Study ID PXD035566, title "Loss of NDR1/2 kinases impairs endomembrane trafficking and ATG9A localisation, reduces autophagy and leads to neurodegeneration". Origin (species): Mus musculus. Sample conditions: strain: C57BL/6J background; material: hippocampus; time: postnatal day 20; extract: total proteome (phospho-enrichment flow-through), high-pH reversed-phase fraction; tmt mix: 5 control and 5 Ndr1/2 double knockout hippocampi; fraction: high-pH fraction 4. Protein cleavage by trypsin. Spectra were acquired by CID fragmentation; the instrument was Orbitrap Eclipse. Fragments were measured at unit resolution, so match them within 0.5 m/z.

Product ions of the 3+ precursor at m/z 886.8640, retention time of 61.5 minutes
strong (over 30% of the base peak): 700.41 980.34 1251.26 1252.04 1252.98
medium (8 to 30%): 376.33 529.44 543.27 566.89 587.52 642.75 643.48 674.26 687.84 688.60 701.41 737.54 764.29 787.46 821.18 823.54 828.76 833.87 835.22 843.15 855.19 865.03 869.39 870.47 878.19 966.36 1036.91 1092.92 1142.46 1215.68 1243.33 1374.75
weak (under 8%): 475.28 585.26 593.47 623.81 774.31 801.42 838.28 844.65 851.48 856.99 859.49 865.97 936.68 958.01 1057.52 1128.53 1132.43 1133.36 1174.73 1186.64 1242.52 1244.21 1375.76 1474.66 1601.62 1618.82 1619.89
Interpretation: (tmt)-K(tmt)AESEELEVQK(tmt)PQVK(tmt)
P(correct): 0.99
Mods: a TMT 6/10/11-plex tag on the N-terminus, a TMT 6/10/11-plex tag on K1, a TMT 6/10/11-plex tag on K11 and a TMT 6/10/11-plex tag on K15; Chemical formula: C107[13C]16H208N24[15N]4O35; Theoretical neutral mass: 2657.5775 Da; Precursor mass error: -2.8 ppm; Neutral mass: 2657.570 Da; Order not shown by the fragments: A2-E3, S4-E5, L7-E8, P12-Q13
Assignments: y1 (376.33); y2 (475.28); y4 (700.41); y5 (1057.52); y5^2+ (529.44); y6^2+ (593.47); y7^2+ (642.75); y9^2+ (764.29); y10^2+ (828.76); y12^2+ (936.68); y14^2+ (1036.91); b1 (587.52); b3 (787.46); b6 (1132.43); b6^2+ (566.89); b8 (1374.75); b8^2+ (687.84); b9^2+ (737.54); b10^2+ (801.42); b11^2+ (980.34); b13^2+ (1092.92); b14^2+ (1142.46); y4 isotope (701.41); b6 isotope (1133.36); b8 isotope (1375.76)